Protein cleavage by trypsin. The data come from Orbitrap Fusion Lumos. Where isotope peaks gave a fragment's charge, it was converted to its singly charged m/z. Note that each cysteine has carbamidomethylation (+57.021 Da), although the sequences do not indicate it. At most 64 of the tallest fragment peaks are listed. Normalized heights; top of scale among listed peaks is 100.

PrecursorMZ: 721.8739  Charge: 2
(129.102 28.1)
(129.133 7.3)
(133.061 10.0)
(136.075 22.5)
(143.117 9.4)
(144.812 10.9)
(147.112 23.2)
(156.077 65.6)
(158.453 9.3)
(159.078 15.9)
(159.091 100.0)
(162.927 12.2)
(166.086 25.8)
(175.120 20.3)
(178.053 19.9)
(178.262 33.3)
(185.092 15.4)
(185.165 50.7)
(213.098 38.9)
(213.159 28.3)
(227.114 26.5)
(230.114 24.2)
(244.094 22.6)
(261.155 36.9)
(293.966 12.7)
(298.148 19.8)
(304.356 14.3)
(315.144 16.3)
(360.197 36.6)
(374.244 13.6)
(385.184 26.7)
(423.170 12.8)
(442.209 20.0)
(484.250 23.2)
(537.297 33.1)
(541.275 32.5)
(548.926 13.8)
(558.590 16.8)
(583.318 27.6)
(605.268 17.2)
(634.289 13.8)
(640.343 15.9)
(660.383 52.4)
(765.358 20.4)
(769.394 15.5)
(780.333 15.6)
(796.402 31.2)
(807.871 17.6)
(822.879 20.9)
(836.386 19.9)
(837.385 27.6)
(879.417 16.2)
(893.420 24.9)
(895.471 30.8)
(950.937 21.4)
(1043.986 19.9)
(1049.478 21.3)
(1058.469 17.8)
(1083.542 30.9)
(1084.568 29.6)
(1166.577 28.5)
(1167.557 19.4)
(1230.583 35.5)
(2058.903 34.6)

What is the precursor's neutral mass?
The value is 1441.733 Da, the product of (m/z − 1.00728) and 2.

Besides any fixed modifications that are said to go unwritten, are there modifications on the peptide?
Yes, this peptide has oxidation on M3.

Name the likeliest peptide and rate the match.
IVM[+15.9949]STVCVYINK (confident)

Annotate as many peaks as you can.
y1-H2O = 129.102 | imm Y = 136.075 | y1 = 147.112 | a2 = 185.165 | b2 = 213.159 | y2 = 261.155 | b3 = 360.197 | y3 = 374.244 | int CVY = 423.170 | y4 = 537.297 | y6 = 796.402 | y7 = 895.471 | y9 = 1083.542 | y10 = 1230.583